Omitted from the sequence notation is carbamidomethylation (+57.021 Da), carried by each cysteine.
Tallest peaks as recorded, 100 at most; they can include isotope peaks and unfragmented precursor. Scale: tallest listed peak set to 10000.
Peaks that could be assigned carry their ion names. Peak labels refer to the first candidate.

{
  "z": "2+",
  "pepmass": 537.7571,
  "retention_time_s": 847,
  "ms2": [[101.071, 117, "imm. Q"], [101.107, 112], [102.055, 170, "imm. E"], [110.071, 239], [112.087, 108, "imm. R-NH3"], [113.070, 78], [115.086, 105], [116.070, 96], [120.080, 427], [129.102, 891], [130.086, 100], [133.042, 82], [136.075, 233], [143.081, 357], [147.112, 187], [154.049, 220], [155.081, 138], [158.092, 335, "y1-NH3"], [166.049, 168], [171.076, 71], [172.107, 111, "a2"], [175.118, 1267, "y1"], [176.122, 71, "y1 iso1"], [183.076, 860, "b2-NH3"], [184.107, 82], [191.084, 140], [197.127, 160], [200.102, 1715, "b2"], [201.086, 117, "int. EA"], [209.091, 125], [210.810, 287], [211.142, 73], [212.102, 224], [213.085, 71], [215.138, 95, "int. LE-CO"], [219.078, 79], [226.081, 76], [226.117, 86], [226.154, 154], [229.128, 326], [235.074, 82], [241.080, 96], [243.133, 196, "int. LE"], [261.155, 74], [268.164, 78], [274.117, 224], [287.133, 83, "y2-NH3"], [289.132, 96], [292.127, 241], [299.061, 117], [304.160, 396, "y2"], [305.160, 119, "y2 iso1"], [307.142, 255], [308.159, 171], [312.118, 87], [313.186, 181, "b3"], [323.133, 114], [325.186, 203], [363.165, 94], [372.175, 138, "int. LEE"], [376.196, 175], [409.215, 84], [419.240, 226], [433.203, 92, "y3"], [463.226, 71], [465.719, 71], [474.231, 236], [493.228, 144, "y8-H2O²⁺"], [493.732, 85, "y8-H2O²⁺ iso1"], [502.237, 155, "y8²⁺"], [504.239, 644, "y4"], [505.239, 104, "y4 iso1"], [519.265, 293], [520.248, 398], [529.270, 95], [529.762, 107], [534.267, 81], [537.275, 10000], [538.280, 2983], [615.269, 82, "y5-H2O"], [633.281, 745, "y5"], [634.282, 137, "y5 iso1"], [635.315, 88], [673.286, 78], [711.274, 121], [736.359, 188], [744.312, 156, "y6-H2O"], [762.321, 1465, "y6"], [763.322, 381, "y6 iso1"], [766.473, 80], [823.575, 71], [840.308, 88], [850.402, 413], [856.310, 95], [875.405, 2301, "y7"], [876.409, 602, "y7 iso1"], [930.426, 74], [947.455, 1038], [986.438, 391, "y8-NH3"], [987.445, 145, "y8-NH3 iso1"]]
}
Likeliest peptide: AQLEEAEER
How sure: 99%
Modified residues: none
Chemical formula: C43H71N13O19
Calculated monoisotopic mass: 1073.4989 Da
Error: +0.7 ppm
Matched intensity: 36%
Bonds covered: 8 of 8
Source protein: Tropomyosin-like (LOC116303629, A0A6P8IPS3)
Location: 188-196
Observed mass: 1073.500 Da
Termini: one end was not made by the enzyme

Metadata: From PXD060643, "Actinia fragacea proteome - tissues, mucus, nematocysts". Sample species: Actinia fragacea. Experimental condition: extract: SDT buffer protein extract, trypsin digest. Enzyme used for proteolysis: trypsin. MS instrument: Q Exactive HF.